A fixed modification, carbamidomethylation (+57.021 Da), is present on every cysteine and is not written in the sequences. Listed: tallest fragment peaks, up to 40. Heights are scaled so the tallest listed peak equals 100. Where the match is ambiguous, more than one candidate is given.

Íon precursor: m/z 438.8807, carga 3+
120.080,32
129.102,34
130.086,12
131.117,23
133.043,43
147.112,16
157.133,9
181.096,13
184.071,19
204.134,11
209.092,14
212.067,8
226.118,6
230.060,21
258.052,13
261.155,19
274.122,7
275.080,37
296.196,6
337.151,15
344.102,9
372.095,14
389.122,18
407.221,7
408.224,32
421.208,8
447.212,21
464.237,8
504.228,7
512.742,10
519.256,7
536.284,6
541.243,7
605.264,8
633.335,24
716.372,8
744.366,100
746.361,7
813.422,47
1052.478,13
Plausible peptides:
- LCNNPT[-18.0106]PQFGGK, probable
PTMs: dehydration on T6
Molecular formula: C57H87N17O17S
Calculated mass: 1313.6187 Da
Error: +1.2 ppm
Share of listed intensity explained: 47%
Bond coverage: 10 of 11
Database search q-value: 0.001
Species: Homo sapiens
Observed mass: 1313.620 Da
Residues the ladder does not order: L1-C2
Fragment matches: 147.112: y1 | 204.134: y2 | 261.155: y3 | 408.224: y4 | 536.284: y5 | 633.335: y6 | 716.372: y7 | 813.422: y8 | 407.221: y8^2+ | 464.237: y9^2+ | 274.122: b2 | 129.102: y1-H2O | 130.086: y1-NH3 | 519.256: y5-NH3 | 512.742: y10-NH3^2+ | 389.122: internal CNN | 120.080: imm(F) | 133.043: imm(C(cam))

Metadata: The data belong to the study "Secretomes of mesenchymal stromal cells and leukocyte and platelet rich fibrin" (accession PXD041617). The sample analysed here came from Homo sapiens. Experimental condition: material: L-PRF conditioned medium; extract: conditioned medium, 3 kDa ultrafiltration. Enzyme: trypsin. Precursors were fragmented using HCD; instrument: LTQ Orbitrap Elite.